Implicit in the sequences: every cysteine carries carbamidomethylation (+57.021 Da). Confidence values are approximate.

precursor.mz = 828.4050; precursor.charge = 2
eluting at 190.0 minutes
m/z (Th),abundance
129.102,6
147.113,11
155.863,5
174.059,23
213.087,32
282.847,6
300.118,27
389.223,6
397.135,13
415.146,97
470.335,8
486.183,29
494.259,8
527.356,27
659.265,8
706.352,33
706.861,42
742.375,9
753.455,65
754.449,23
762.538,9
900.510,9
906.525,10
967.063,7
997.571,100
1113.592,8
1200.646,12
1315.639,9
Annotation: 129.102 -> y(1)-H2O, 147.113 -> y(1), 174.059 -> b(1), 213.087 -> int. PD, 300.118 -> int. PDS, 415.146 -> int. PDSD, 470.335 -> y(4), 494.259 -> int. PEGPL, 527.356 -> y(5), 659.265 -> int. PDSDPF, 753.455 -> y(7), 997.571 -> y(9)
Leading candidate: [+42.0106]-MAPDSDPFPEGPLLK (99%)
Modifications: acetylation on the N-terminus; Monoisotopic mass: 1654.7913 Da; Mass error: +2.5 ppm; Cleavages seen: 6 of 14; Protein: ATPase family gene 2 protein homolog B (AFG2B, Q9BVQ7); Position in protein: 1-15; Protein's organism: Homo sapiens; Residues whose order the peaks leave open: A2-D6, P7-F8, P9-E10, P12-L14

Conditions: Derived from Homo sapiens. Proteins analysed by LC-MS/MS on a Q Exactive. Conditions of this sample: method: Q Exactive, LC-MS/MS. Proteins were proteolysed with trypsin. Spectra were acquired by HCD fragmentation.